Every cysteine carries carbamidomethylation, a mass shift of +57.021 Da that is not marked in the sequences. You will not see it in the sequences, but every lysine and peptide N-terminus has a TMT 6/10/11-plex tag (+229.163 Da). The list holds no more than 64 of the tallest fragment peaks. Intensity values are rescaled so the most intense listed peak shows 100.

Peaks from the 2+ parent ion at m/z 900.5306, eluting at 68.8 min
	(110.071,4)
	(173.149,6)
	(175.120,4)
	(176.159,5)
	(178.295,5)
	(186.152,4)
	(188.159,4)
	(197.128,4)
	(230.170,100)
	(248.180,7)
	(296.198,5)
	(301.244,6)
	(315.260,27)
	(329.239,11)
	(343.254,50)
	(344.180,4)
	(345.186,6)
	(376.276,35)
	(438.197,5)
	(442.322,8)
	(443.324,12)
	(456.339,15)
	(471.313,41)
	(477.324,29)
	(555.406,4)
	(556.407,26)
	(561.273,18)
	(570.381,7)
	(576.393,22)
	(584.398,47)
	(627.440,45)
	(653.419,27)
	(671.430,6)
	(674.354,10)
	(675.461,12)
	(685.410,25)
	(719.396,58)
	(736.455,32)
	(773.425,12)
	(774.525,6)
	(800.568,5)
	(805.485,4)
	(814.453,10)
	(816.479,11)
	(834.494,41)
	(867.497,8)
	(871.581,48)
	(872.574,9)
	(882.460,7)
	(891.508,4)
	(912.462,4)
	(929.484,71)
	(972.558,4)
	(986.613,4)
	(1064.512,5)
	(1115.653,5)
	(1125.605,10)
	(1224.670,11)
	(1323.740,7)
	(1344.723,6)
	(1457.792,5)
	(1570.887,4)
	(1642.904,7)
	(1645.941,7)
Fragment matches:
y1 376.276
y2 477.324
y3 576.393
y4 675.461
y5 774.525
y6 871.581
y7 986.613
y8 1115.653
y10 1344.723
b1 343.254
b2 456.339
b3 570.381
b4 685.410
b5 814.453
b6 929.484
b8 1125.605
b9 1224.670
b10 1323.740
a1 315.260
int(PVV) 296.198
tag ion 230.170
Likeliest peptide: LLNDEDPVVVTK
Estimated confidence: confident
Next best: none close
Mods: only the fixed ones
Chemical formula: C75[13C]8H140N16[15N]2O25
Calculated monoisotopic mass: 1799.0446 Da
Precursor mass error: +1.1 ppm
Cleavages seen: 11 of 11
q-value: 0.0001
Neutral mass: 1799.047 Da
Order not shown by the fragments: none

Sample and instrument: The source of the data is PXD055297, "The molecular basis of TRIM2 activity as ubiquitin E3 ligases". Species listed for the study: Homo sapiens and Mus musculus. Recorded for this sample: method: TMT isobaric labelling, high pH reversed-phase fractionation, nanoLC-MS/MS DDA; fraction: fraction 11. Proteolytic enzyme: trypsin. The method of fragmentation was HCD.